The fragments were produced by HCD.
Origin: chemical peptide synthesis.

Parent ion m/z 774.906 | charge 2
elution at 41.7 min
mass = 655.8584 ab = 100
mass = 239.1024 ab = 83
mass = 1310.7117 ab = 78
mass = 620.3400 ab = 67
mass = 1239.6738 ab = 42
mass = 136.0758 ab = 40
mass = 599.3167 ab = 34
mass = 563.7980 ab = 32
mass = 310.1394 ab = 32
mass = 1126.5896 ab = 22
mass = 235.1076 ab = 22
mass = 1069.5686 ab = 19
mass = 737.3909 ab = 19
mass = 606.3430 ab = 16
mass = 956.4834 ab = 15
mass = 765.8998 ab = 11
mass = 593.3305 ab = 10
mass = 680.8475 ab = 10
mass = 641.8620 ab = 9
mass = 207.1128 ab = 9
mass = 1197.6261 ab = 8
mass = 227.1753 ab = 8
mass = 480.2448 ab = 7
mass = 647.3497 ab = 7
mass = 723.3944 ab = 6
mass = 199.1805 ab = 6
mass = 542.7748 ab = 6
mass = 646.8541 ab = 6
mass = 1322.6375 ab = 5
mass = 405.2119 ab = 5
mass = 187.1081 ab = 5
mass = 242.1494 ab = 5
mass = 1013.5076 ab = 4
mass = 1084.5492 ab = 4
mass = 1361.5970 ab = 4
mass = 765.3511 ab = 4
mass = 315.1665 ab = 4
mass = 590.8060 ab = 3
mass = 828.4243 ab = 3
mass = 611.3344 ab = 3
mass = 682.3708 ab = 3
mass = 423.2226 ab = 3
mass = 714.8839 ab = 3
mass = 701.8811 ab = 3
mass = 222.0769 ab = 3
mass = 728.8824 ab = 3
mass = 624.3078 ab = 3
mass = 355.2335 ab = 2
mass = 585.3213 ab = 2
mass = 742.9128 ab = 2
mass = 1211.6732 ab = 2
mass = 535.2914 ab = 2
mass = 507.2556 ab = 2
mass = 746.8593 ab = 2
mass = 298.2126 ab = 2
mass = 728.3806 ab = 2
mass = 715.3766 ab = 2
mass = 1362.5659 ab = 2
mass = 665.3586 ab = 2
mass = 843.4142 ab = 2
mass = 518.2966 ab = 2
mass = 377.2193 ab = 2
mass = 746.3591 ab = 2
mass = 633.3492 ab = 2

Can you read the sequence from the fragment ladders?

Precursor at m/z 774.906 and 2+, hence neutral mass 1547.797 Da.

y series, C-terminal end first, starting from the mass of water plus a proton (19.018):
y2 239.1024: +220.0846 = tentatively G + Y, order unknown
y3 310.1394: +71.0370 = A
y4 423.2226: +113.0832 = L/I
y5 480.2448: +57.0222 = G
y6 593.3305: +113.0857 = L/I
y 1322.6375: +729.3070 = unidentified residues
MH+ minus the last y ion: 226.17 = perhaps L/I + L/I

b series, N-terminal end first, starting from the mass of a proton (1.007):
b2 227.1753: +226.1680 = perhaps L/I + L/I
b3 298.2126: +71.0373 = A
b 665.3586: +367.1460 = unidentified residues
b 828.4243: +163.0657 = Y
b 956.4834: +128.0591 = Q
b 1069.5686: +113.0852 = L/I
b 1126.5896: +57.0210 = G
b 1239.6738: +113.0842 = L/I
b 1310.7117: +71.0379 = A
Interval from the last b ion to the full peptide (MH+ less H2O): 220.08 = tentatively G + Y, order unknown

The steps fix [gap 226.1680]A[gap 367.1460]YQLGLA[gap 220.0846], where a mass stands for residues that they leave open. Read L as L or I.

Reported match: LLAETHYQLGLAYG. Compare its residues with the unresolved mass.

- LL: calculated 226.168, observed 226.1680
- ETH: calculated 367.149, observed 367.1460
- YG: calculated 220.085, observed 220.0846
Whole peptide: calculated 1547.798 Da, measured 1547.797.

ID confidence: very high
Assignments: y2 239.1024, y3 310.1394, y4 423.2226, y5 480.2448, y6 593.3305, y12 1322.6375, b2 227.1753, b3 298.2126, b6 665.3586, b7 828.4243, b8 956.4834, b9 1069.5686, b9++ 535.2914, b10 1126.5896, b10++ 563.7980, b11 1239.6738, b11++ 620.3400, b12 1310.7117, b12++ 655.8584, b13++ 737.3909, y4-H2O 405.2119, b6-H2O 647.3497, b11-H2O++ 611.3344, b12-H2O++ 646.8541, b13-H2O++ 728.3806, b13-NH3++ 728.8824, a2 199.1805, a11 1211.6732, prec-H2O++ 765.8998, AY-CO internal 207.1128, AY internal 235.1076, QL internal 242.1494, LGLA internal 355.2335, immonium Y 136.0758